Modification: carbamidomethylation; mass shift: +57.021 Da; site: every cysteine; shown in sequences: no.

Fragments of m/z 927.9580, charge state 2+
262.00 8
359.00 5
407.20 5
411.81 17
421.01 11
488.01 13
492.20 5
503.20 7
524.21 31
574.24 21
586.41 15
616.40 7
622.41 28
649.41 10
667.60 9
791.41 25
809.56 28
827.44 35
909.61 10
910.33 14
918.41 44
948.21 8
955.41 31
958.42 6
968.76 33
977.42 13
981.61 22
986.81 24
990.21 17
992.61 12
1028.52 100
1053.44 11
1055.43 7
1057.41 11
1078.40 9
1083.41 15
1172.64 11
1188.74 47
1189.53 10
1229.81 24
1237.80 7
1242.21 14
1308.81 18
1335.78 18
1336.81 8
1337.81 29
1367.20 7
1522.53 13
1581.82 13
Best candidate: CLFVFCPEDIQLASR
Match confidence: 0.99
Elemental formula: C82H127N21O24S2
Theoretical neutral mass: 1853.8804 Da
Precursor error: +11.3 ppm
Backbone bonds with an ion: 9 of 14
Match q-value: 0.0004
Protein match: Amino acid-binding ACT domain-containing protein (dsmv_2894, S7UUU7)
Protein positions: 142-156
Ions assigned:
- 262.00: y_2
- 421.01: b_3
- 492.20: a_4
- 503.20: b_4-NH3
- 574.24: y_5
- 649.41: b_5-H2O
- 667.60: b_5
- 791.41: y_13++
- 809.56: b_6-H2O
- 827.44: b_6
- 1028.52: y_9
- 1053.44: b_8
- 1188.74: y_10
- 1335.78: y_11
- 1336.81: y_11 isotope
- 1522.53: b_12
- 1581.82: y_13

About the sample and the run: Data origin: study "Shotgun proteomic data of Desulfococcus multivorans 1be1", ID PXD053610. Organism: Desulfococcus multivorans DSM 2059. Sample details: strain: 1be1 (DSM 2059); material: cells; extract: whole-cell lysate, tryptic digest (soluble proteins, shotgun). The proteins underwent trypsin digestion. The mass spectrometer was Bruker Daltonics amaZon series. Expect fragment mass errors of up to 0.5 m/z.